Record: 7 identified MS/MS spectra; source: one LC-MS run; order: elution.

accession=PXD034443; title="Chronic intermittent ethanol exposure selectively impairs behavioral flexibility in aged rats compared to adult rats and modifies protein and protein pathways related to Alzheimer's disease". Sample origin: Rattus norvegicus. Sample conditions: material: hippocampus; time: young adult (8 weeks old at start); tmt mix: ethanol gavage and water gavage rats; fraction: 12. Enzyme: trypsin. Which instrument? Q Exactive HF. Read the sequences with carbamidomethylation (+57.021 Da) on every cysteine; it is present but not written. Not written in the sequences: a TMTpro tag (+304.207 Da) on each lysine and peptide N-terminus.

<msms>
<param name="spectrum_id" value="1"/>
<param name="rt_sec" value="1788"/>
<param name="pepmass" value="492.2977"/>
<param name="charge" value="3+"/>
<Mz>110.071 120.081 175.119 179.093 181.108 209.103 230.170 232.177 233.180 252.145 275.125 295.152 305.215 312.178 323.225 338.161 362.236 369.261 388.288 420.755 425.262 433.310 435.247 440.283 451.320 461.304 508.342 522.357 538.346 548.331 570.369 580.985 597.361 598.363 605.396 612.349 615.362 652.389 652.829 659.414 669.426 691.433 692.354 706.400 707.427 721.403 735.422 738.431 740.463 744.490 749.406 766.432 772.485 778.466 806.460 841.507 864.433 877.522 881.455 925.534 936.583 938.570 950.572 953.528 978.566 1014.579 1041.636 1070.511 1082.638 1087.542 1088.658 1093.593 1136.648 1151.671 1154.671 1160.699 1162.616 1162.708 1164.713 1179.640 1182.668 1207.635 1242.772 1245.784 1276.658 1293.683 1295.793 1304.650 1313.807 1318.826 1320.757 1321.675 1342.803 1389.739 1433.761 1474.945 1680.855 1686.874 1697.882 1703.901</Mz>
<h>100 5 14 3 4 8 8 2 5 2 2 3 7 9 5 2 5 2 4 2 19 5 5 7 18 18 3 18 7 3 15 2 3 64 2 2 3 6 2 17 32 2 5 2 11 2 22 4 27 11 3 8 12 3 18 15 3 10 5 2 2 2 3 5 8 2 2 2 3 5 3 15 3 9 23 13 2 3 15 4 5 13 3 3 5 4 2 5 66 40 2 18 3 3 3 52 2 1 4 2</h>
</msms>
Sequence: GVHHAFAK
Certainty: 0.99
Lower-ranked matches: none found
Interpreted peaks: 110.071 = immonium H, 598.363 = b3+, 669.426 = y3+, 740.463 = y4+, 735.422 = b4+, 461.304 = b2+, 451.320 = y1+, 806.460 = b5+, 522.357 = y2+, 570.369 = a3+, 707.427 = a4+, 877.522 = y5+, 305.215 = tag ion, 362.236 = b1+, 953.528 = b6+, 433.310 = a2+, 120.081 = immonium F, 778.466 = a5+, 925.534 = a6+, 1014.579 = y6+

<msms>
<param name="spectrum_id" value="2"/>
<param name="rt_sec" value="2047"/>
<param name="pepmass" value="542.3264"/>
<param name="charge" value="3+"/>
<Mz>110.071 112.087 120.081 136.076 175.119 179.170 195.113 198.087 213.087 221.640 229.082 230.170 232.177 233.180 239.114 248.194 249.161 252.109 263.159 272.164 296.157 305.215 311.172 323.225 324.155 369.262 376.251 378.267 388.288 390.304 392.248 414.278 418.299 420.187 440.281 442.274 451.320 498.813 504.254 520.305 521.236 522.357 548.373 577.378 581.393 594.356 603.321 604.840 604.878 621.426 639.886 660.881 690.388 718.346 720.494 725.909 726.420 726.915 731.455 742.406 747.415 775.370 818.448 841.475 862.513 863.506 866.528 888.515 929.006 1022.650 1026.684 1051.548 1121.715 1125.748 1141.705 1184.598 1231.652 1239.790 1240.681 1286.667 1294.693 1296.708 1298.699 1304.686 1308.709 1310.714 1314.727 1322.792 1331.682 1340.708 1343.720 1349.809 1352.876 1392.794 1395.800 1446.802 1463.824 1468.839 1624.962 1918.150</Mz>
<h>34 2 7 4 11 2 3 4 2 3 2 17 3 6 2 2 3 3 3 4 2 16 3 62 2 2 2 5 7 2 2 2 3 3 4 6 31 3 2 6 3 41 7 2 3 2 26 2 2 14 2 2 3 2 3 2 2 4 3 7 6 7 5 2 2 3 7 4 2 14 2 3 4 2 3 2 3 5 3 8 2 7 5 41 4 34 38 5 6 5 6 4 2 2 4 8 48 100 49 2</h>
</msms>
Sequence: IKGDVSNQR
Certainty: 0.90
Lower-ranked matches: none found
Interpreted peaks: 1624.962 = parent+, 603.321 = y5+, 305.215 = tag ion, 1022.650 = b4+, 175.119 = y1+, 775.370 = y7+, 1322.792 = b7+, 1121.715 = b5+, 418.299 = b1+, 504.254 = y4+, 604.878 = b6++, 112.087 = immonium R-NH3, 718.346 = y6+, 390.304 = a1+

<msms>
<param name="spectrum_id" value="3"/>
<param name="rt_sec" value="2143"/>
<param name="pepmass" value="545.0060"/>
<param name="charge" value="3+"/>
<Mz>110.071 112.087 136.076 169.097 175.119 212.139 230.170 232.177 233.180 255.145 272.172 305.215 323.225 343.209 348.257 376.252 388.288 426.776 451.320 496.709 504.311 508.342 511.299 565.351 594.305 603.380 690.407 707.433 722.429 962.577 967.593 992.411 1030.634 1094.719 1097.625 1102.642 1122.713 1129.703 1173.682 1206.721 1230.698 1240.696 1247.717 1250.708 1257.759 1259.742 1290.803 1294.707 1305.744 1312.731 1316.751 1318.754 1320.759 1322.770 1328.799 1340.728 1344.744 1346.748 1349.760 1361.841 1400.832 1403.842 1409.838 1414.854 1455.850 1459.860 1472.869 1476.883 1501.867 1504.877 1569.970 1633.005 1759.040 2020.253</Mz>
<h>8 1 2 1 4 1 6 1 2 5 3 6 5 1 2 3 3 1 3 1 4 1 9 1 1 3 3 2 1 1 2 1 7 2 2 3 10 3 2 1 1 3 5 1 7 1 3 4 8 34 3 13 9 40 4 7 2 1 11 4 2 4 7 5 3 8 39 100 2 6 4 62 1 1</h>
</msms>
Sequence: AQVSKPAAPR
Certainty: 0.90
Lower-ranked matches: none found
Interpreted peaks: 1633.005 = parent+, 1122.713 = b5+, 511.299 = y5+, 1030.634 = y7+, 1257.759 = y9+, 305.215 = tag ion, 255.145 = y2-NH3+, 504.311 = b2+, 175.119 = y1+, 1361.841 = b8+, 376.252 = b1+, 1129.703 = y8+, 1290.803 = b7+, 690.407 = b4+, 272.172 = y2+, 603.380 = b3+, 1094.719 = a5+, 348.257 = a1+, 112.087 = immonium R-NH3, 565.351 = y8++, 343.209 = y3+

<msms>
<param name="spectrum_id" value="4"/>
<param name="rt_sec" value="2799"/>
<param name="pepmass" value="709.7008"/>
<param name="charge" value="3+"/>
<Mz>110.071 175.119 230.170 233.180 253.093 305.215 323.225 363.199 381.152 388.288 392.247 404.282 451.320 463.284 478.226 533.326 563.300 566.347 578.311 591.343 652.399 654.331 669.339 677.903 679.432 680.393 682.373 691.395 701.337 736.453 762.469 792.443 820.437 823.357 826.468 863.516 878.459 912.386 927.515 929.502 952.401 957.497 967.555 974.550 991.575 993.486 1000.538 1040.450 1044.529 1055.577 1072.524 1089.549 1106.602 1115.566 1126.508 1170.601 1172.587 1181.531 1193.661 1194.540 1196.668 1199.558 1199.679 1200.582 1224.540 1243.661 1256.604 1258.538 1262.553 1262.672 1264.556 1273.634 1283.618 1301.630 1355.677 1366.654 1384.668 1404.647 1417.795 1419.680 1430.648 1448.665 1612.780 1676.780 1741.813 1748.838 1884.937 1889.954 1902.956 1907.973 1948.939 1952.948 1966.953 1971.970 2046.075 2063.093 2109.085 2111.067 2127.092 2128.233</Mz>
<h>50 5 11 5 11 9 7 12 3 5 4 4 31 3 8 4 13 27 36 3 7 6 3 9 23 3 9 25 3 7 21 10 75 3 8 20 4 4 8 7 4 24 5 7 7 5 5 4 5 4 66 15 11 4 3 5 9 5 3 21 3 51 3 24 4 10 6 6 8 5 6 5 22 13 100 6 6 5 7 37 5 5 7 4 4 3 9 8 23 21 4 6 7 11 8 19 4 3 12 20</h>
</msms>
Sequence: SADLEHDQTM(ox)LDK
Certainty: 0.99
Lower-ranked matches: none found
Interpreted peaks: 820.437 = b5+, 1072.524 = b7+, 110.071 = immonium H, 1419.680 = y9-NH3+, 578.311 = b3+, 451.320 = y1+, 566.347 = y2+, 691.395 = b4+, 957.497 = b6+, 1200.582 = b8+, 679.432 = y3+, 1283.618 = b9-H2O+, 762.469 = y4-CH4SO+, 863.516 = y5-CH4SO+, 1301.630 = b9+, 2127.092 = parent+, 1106.602 = y7-CH4SO+, 253.093 = internal HD, 1243.661 = y8-CH4SO+, 792.443 = a5+, 1172.587 = a8+, 305.215 = tag ion, 826.468 = y4+, 927.515 = y5+, 1612.780 = b12-CH4SO+, 991.575 = y6-CH4SO+, 929.502 = a6+, 1384.668 = b10-CH4SO+, 654.331 = y8++, 1430.648 = b10-H2O+, 1448.665 = b10+, 1170.601 = y7+, 1044.529 = a7+, 1273.634 = a9+, 1676.780 = b12+, 392.247 = b1+, 1055.577 = y6+, 381.152 = internal HDQ, 463.284 = b2+

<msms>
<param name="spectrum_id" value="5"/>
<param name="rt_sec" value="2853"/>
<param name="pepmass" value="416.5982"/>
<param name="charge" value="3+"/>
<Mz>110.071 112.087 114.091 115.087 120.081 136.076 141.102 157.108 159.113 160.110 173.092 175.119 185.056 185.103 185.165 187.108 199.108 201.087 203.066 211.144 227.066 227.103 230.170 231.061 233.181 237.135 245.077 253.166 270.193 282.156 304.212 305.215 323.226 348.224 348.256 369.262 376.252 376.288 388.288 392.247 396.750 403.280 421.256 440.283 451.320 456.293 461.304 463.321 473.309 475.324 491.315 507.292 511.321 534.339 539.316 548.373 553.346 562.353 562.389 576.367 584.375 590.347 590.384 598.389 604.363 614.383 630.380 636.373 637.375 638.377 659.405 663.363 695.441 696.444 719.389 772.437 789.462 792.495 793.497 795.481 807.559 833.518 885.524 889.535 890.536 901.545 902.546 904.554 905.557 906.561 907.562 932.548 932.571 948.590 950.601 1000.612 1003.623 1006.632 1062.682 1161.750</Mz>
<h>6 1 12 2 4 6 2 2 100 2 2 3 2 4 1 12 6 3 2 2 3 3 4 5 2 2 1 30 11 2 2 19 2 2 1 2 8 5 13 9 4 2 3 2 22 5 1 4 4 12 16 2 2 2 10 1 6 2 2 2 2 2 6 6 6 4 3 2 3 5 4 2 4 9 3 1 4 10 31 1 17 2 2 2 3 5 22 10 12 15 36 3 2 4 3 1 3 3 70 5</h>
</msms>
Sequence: VPPPPPIAR
Certainty: 0.90
Lower-ranked matches: none found
Interpreted peaks: 305.215 = tag ion, 792.495 = b5+, 598.389 = b3+, 553.346 = y5+, 456.293 = y4+, 376.288 = a1+, 695.441 = b4+, 175.119 = y1+, 157.108 = y1-H2O+, 112.087 = immonium R-NH3

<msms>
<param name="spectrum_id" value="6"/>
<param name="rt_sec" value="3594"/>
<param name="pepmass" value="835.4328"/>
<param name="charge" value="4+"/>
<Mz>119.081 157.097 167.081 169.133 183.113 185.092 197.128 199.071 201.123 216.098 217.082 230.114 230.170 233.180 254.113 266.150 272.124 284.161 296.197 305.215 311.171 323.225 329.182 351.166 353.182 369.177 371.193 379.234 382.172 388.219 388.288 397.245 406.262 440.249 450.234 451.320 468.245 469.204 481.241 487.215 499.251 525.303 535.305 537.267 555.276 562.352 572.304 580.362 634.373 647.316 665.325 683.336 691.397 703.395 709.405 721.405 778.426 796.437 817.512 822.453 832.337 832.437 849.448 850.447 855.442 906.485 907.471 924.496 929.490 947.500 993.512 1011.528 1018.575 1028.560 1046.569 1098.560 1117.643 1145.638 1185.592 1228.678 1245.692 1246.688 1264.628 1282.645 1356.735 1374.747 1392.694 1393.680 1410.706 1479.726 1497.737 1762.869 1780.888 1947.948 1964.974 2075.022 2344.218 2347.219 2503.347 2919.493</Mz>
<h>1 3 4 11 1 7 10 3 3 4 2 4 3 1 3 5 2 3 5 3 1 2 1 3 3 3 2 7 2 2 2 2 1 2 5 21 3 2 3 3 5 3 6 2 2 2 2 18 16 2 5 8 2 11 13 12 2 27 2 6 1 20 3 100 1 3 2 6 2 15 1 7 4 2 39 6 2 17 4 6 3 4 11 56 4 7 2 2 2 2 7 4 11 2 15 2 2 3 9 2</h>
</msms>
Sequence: TEVSEPVVTQPSPSVSQPSSSQSEEK
Certainty: 0.99
Lower-ranked matches: none found
Interpreted peaks: 850.447 = b5+, 1282.645 = y9+, 1046.569 = b7+, 796.437 = y4+, 451.320 = y1+, 832.437 = b5-H2O+, 580.362 = y2+, 1145.638 = b8+, 634.373 = b3+, 947.500 = b6+, 1964.974 = y16+, 709.405 = y3+, 721.405 = b4+, 1264.628 = y9-H2O+, 1780.888 = y14+, 169.133 = internal PV-CO, 703.395 = b4-H2O+, 197.128 = internal PV, 1011.528 = y6+, 1374.747 = b10+, 1497.737 = y11+, 185.092 = internal PS, 535.305 = b2+, 1228.678 = b9-H2O+, 822.453 = a5+, 1098.560 = y7+, 924.496 = y5+, 499.251 = internal PSVSQ, 296.197 = internal PVV, 266.150 = internal PSV-H2O, 1018.575 = a7+, 1246.688 = b9+, 230.114 = internal TQ, 167.081 = internal PS-H2O, 1762.869 = y14-H2O+, 216.098 = internal SQ, 1185.592 = y8+, 1356.735 = b10-H2O+, 157.097 = internal PS-CO, 201.123 = internal VT, 254.113 = internal SPS-H2O, 487.215 = internal PSSSQ, 369.177 = internal PSPS, 284.161 = internal PSV, 468.245 = internal PSPSV, 525.303 = internal PVVTQ, 199.071 = internal SE-H2O, 305.215 = tag ion, 906.485 = y5-H2O+, 1393.680 = y10-NH3+, 1410.706 = y10+, 217.082 = internal SE, 1392.694 = y10-H2O+, 907.471 = y5-NH3+, 371.193 = internal SPSV, 778.426 = y4-H2O+, 1947.948 = y16-NH3+, 691.397 = y3-H2O+, 562.352 = y2-H2O+, 397.245 = internal PVVT, 555.276 = internal PSPSVS, 2075.022 = y17-H2O+, 272.124 = internal SPS, 929.490 = b6-H2O+, 1028.560 = b7-H2O+, 1479.726 = y11-H2O+, 1117.643 = a8+, 406.262 = b1+, 329.182 = internal VTQ, 993.512 = y6-H2O+, 183.113 = internal VT-H2O, 311.171 = internal VTQ-H2O

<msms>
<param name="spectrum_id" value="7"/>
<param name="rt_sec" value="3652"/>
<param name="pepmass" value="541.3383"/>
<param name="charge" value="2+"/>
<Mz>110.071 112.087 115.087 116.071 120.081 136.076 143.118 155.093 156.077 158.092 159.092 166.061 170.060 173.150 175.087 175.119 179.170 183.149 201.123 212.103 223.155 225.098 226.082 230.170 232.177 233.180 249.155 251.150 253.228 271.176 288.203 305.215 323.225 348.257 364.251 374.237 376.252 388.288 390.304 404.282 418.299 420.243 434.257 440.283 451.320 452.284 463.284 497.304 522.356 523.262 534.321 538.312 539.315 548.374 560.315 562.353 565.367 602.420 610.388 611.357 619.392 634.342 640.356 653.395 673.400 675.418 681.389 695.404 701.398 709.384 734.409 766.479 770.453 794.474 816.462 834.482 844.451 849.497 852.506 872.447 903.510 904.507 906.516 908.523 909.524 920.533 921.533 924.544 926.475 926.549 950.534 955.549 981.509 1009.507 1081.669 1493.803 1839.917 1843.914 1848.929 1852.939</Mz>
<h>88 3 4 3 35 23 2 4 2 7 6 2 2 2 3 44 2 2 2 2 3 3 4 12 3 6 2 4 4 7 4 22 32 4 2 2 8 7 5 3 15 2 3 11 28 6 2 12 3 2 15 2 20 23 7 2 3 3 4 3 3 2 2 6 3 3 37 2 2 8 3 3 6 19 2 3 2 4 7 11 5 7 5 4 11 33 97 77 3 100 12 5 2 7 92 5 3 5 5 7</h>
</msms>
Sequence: GTAFIIR
Certainty: 0.90
Lower-ranked matches: none found
Interpreted peaks: 1081.669 = parent+, 175.119 = y1+, 681.389 = b4+, 120.081 = immonium F, 305.215 = tag ion, 794.474 = b5+, 534.321 = b3+, 271.176 = y2-NH3+, 158.092 = y1-NH3+, 653.395 = a4+, 288.203 = y2+, 766.479 = a5+, 112.087 = immonium R-NH3, 619.392 = y5+, 463.284 = b2+